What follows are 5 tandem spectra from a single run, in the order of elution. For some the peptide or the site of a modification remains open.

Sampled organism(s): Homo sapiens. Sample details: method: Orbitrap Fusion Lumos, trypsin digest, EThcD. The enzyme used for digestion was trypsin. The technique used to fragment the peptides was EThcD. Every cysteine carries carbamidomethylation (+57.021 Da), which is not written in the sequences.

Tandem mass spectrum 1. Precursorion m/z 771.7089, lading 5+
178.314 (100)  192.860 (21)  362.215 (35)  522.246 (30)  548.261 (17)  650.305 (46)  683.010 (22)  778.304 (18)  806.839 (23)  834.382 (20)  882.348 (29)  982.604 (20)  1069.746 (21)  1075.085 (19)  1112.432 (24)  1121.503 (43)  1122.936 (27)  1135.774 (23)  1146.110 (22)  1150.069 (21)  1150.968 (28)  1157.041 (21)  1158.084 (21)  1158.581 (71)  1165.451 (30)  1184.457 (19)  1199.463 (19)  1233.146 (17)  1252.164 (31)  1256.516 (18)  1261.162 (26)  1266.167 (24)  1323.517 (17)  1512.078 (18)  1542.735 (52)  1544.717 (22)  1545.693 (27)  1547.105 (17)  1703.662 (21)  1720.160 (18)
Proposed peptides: {"SRTCQDINECETTNECREDEMCWNYHGGFR": "strong"}
Modified residues: only the fixed ones | Mass error: +1.3 ppm | Share of listed intensity explained: 28% | Source protein: EGF-containing fibulin-like extracellular matrix protein 1 (EFEMP1, Q12805)
Ions assigned: 650.305 (c5) | 1121.503 (c9) | 362.215 (c3) | 522.246 (c4) | 1165.451 (z27^3+) | 1150.968 (c18^2+) | 806.839 (c13^2+) | 1146.110 (c26^3+) | 834.382 (z7) | 778.304 (z12^2+) | 1233.146 (c29^3+)

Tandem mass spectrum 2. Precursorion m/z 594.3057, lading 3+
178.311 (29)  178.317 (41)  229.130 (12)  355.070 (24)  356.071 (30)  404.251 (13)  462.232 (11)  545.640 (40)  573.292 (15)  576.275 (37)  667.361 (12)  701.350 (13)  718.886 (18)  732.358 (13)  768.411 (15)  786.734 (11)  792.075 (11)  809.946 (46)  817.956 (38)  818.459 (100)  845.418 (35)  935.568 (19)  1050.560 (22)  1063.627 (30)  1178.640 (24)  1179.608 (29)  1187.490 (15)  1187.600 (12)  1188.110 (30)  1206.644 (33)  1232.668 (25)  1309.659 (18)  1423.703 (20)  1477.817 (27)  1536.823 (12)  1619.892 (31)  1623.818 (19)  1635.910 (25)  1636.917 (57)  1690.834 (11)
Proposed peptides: {"DNAKNTLYLQMNSLR": "strong"}
Modified residues: none | Mass error: +0.8 ppm | Share of listed intensity explained: 12% | Source protein: Immunoglobulin heavy variable 3-74 (IGHV3-74, A0A0B4J1X5)
Ions assigned: 1050.560 (c9) | 1423.703 (c12) | 1623.818 (c14) | 1309.659 (c11) | 768.411 (z13^2+) | 732.358 (z6) | 1536.823 (z13+H)

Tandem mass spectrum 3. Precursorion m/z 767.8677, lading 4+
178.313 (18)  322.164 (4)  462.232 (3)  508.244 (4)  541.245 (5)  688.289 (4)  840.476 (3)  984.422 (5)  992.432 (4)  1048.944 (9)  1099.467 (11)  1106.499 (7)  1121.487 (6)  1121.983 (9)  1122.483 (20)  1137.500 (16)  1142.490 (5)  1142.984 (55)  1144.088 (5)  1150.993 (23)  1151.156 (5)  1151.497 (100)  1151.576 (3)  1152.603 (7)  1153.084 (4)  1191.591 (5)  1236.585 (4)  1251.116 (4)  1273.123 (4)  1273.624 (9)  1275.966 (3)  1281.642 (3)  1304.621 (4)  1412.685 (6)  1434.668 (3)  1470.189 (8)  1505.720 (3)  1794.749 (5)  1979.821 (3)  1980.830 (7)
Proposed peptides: {"DNSKNTLYLQMNSLRAEDTAVYYCAK": "weak"}
Ions assigned: 1273.624 (c22^2+ 13C) | 1470.189 (c25^2+) | 541.245 (y4) | 1191.591 (c21^2+) | 1273.123 (c22^2+) | 688.289 (z5) | 1304.621 (z22^2+) | 462.232 (c4) | 1434.668 (c24^2+)

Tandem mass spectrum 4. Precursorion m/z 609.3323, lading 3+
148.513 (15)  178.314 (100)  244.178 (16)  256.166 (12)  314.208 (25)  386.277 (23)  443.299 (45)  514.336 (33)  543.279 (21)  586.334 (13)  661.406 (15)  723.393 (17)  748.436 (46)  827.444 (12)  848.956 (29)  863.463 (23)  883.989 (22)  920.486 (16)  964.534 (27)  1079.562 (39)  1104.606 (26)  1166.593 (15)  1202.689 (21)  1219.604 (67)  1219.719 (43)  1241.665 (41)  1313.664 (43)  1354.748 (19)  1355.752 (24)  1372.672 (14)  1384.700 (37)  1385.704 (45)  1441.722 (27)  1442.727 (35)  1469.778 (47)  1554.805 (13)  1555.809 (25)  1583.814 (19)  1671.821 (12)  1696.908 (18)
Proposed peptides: {"IAANIYNKQSFTQSLK": "weak", "IAAINYNKQSFTQSLK": "very weak"}
Ions assigned (best match): 848.956 (c15^2+) | 1555.809 (z13+H) | 1583.814 (c14) | 1696.908 (c15) | 244.178 (z2) | 920.486 (y8-H2O) | 1554.805 (z13) | 256.166 (b3)

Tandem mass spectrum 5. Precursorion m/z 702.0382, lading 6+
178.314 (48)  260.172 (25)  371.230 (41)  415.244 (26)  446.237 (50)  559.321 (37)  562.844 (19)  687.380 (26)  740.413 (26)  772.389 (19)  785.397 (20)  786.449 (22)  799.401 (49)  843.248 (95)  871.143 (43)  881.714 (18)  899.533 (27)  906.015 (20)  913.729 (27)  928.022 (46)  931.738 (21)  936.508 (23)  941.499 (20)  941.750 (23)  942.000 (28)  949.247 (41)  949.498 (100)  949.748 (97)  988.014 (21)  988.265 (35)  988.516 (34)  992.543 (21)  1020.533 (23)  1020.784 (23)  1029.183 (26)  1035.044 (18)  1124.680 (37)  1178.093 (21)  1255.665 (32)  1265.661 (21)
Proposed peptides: {"KNADLQVLKPEPELVYEDLRGSVTFHCALGPEVANVAK": "strong"}
Modified residues: only the fixed ones | Mass error: +1.7 ppm | Share of listed intensity explained: 35% | Source protein: Polymeric immunoglobulin receptor (PIGR, P01833)
Ions assigned: 446.237 (c4) | 799.401 (z15^2+) | 928.022 (c16^2+) | 871.143 (c23^3+) | 1124.680 (c10) | 559.321 (c5) | 899.533 (c8) | 415.244 (z4) | 687.380 (c6) | 740.413 (c13^2+) | 260.172 (c2) | 786.449 (c7) | 992.543 (c17^2+) | 785.397 (z22^3+) | 562.844 (c10^2+)